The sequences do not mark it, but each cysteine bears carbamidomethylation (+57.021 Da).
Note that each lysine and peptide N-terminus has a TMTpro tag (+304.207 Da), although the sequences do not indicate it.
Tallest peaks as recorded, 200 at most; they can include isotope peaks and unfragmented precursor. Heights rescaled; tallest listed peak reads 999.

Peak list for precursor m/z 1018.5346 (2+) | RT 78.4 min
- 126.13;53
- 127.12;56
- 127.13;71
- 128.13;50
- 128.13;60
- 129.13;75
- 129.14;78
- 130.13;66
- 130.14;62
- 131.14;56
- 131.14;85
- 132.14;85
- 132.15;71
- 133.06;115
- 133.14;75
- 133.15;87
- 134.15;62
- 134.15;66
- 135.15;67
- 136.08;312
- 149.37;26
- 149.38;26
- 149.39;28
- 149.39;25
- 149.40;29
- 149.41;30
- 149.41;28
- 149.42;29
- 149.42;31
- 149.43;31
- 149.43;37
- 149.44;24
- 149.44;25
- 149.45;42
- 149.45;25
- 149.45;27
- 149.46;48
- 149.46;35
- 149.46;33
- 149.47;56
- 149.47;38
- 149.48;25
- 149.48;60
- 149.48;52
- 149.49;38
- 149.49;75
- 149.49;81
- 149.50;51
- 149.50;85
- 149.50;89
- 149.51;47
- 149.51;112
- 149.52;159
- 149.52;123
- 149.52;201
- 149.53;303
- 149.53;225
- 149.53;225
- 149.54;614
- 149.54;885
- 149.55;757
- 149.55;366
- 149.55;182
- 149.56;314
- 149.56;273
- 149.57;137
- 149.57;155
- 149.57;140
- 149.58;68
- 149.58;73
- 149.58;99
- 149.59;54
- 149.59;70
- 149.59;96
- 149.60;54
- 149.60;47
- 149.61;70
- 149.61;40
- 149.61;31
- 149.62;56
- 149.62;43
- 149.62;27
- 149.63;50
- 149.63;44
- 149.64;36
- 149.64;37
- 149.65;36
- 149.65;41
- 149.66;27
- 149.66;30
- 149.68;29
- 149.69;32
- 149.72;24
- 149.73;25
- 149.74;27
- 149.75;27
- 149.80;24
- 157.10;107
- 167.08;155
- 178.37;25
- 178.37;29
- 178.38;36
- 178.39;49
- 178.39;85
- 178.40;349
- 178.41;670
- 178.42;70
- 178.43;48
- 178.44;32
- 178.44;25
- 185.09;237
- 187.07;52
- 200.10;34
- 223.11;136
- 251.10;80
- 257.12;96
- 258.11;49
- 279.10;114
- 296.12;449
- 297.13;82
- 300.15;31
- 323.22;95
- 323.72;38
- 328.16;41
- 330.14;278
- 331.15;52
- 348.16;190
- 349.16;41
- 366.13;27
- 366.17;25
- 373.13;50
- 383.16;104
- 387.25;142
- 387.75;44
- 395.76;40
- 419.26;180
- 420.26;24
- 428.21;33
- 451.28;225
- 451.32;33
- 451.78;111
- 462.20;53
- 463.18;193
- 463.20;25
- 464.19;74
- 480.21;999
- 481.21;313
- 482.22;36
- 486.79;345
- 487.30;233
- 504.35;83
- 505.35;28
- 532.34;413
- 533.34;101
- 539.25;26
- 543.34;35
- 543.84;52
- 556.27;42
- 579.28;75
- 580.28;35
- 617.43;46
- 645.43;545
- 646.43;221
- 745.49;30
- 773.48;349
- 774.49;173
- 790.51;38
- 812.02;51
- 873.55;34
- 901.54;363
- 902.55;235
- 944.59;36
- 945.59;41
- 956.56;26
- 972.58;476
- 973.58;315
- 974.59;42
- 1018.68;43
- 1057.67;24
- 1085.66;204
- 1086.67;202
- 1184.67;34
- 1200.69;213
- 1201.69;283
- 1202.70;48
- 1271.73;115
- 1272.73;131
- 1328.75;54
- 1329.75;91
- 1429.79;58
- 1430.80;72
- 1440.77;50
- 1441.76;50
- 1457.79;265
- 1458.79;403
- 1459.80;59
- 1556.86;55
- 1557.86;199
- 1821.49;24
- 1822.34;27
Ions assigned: 296.12 (y2) | 383.16 (y3) | 480.21 (y4) | 579.28 (y5) | 419.26 (b1) | 532.34 (b2) | 645.43 (b3) | 773.48 (b4) | 901.54 (b5) | 972.58 (b6) | 1085.66 (b7) | 1200.69 (b8) | 1271.73 (b9) | 1328.75 (b10) | 1457.79 (b11) | 1556.86 (b12) | 279.10 (y2-NH3) | 366.13 (y3-NH3) | 462.20 (y4-H2O) | 463.18 (y4-NH3) | 1440.77 (b11-NH3) | 504.35 (a2) | 617.43 (a3) | 745.49 (a4) | 873.55 (a5) | 944.59 (a6) | 1057.67 (a7) | 1429.79 (a11) | 258.11 (int AGE) | 300.15 (int AID) | 328.16 (int QQA) | 330.14 (int PSY-H2O) | 348.16 (int PSY) | 373.13 (int DAGE) | 428.21 (int QAID) | 136.08 (Imm-Y) | 126.13 (reporter ion) | 127.12 (reporter ion) | 127.13 (reporter ion) | 128.13 (reporter ion) | 128.13 (reporter ion) | 129.13 (reporter ion) | 129.14 (reporter ion) | 130.13 (reporter ion) | 130.14 (reporter ion) | 131.14 (reporter ion) | 131.14 (reporter ion) | 132.14 (reporter ion) | 132.15 (reporter ion) | 133.14 (reporter ion) | 133.15 (reporter ion) | 134.15 (reporter ion) | 134.15 (reporter ion) | 135.15 (reporter ion) | 297.13 (y2 M+1) | 331.15 (int PSY-H2O M+1) | 349.16 (int PSY M+1) | 420.26 (b1 M+1) | 463.20 (y4-H2O M+1) | 464.19 (y4-NH3 M+1) | 481.21 (y4 M+1) | 482.22 (y4 M+2) | 505.35 (a2 M+1) | 533.34 (b2 M+1) | 580.28 (y5 M+1) | 646.43 (b3 M+1) | 774.49 (b4 M+1) | 902.55 (b5 M+1) | 945.59 (a6 M+1) | 973.58 (b6 M+1) | 974.59 (b6 M+2) | 1086.67 (b7 M+1) | 1201.69 (b8 M+1) | 1202.70 (b8 M+2) | 1272.73 (b9 M+1) | 1430.80 (a11 M+1) | 1441.76 (b11-NH3 M+1) | 1458.79 (b11 M+1) | 1459.80 (b11 M+2)
Ranked matches: {"NIIQQAIDAGEVPSYN": "confident"}
PTMs: only the fixed ones; Theoretical neutral mass: 2035.0547 Da; Backbone bonds with an ion: 14 of 15; Protein's organism: Homo sapiens

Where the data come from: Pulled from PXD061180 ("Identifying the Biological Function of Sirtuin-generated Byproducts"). The analysed material came from Homo sapiens. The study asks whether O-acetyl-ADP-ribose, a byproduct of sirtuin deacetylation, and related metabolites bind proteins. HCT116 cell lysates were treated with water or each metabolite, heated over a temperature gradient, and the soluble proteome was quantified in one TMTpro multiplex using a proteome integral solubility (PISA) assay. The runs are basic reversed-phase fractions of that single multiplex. Sample conditions: strain: HCT116; material: cell lysate; extract: soluble fraction after 48-58 °C heat gradient; multiplexed treatments: water control, O-acetyl-ADP-ribose, ADP-ribose, nicotinamide, NAD, AMP (1 mM each). Digested with trypsin. Fragment spectra were generated by HCD and measured on Orbitrap Fusion Lumos.